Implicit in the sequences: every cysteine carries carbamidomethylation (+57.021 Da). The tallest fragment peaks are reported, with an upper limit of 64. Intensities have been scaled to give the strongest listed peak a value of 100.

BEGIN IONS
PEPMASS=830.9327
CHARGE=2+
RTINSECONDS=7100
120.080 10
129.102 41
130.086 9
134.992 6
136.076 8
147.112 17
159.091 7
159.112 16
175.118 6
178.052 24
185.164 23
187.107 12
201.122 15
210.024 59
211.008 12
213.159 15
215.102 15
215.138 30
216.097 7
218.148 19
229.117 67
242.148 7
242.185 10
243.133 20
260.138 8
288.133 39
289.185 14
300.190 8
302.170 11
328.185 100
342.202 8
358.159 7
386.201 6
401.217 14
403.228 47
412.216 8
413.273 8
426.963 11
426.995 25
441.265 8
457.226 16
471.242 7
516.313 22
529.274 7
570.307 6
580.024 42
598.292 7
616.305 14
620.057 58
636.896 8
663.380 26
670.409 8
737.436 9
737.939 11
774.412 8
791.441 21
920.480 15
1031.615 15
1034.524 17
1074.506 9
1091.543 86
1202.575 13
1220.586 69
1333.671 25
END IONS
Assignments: no assignments
Best hit: not identified
Measured neutral mass: 1659.851 Da

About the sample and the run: Species listed for the study: Homo sapiens and Mus musculus. Proteolysis: trypsin. MS/MS acquired on Q Exactive.